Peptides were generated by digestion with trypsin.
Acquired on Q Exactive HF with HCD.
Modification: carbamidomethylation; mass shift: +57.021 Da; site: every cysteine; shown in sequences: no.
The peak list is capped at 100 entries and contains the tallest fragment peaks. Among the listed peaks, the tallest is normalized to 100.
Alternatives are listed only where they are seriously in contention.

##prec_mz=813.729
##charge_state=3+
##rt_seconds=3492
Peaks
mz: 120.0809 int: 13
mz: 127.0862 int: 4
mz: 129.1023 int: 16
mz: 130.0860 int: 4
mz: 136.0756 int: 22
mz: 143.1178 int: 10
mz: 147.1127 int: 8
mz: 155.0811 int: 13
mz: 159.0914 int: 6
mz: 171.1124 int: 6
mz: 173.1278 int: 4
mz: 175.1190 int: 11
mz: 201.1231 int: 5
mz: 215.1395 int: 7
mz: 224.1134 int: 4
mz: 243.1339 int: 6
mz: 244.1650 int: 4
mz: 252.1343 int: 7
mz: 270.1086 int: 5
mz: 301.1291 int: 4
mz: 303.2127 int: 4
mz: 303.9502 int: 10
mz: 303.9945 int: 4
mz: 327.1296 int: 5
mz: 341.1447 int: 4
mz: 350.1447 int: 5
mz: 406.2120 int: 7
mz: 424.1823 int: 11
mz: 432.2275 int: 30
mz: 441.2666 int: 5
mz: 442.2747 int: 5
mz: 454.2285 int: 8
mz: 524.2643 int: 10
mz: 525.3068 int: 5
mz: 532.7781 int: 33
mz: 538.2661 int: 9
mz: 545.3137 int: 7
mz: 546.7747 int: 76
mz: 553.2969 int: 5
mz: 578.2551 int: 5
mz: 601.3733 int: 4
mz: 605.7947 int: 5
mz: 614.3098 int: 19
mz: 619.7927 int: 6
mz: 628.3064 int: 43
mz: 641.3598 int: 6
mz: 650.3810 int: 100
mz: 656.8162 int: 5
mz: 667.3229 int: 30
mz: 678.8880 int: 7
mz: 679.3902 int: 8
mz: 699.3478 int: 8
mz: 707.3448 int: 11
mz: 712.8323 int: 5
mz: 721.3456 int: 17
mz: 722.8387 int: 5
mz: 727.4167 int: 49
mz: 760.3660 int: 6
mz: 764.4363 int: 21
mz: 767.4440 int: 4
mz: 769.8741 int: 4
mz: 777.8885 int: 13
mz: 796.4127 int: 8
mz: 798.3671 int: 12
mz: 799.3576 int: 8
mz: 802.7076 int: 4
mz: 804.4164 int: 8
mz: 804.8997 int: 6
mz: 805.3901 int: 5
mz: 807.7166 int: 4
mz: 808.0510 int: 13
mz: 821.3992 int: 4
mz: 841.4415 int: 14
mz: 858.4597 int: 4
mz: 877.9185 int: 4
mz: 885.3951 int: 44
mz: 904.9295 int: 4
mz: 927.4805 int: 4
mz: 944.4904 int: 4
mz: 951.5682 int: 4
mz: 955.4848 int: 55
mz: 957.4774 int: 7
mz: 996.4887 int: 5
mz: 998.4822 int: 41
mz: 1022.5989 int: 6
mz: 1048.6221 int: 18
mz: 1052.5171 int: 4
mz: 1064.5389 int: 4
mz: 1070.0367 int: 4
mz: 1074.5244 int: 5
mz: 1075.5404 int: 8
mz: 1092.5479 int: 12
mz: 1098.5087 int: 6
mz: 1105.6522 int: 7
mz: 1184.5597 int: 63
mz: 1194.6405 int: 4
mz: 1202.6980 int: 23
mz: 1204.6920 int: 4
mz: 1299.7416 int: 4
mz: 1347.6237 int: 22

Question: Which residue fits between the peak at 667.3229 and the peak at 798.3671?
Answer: The match is methionine (M): gap 131.0442, residue mass 131.0405.

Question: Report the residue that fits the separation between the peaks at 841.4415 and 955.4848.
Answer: That is a gap of 114.0433, so it matches asparagine (N) (residue mass 114.0429).

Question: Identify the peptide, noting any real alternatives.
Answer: RLEIEAENHYWLSMPYMTR [99%]

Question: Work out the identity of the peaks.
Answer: b9(2+) at 546.7747, y9 at 1184.5597, b8 at 955.4848, y7 at 885.3951, b10(2+) at 628.3064, y8 at 998.4822, y5 at 667.3229, y10 at 1347.6237, imm(Y) at 136.0756, b11(2+) at 721.3456, b7 at 841.4415, b12(2+) at 777.8885, precursor-17(3+) at 808.0510, y6 at 798.3671, b9 at 1092.5479, y1 at 175.1190, b9-17(2+) at 538.2661, internal LE-28 at 215.1395, imm(W) at 159.0914, b5 at 641.3598, internal LE at 243.1339, b10-17(2+) at 619.7927, internal LS at 201.1231, b11-17(2+) at 712.8323, b9-18 at 1074.5244, b13(2+) at 821.3992, internal LS-28 at 173.1278, precursor-18(3+) at 807.7166, internal HY at 301.1291, b2-17(2+) at 127.0862, b14-18(2+) at 877.9185

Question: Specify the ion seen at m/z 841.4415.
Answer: m/z: 841.4415 | Ion: b7 | Description: the first 7 residues (RLEIEAE), charge 1+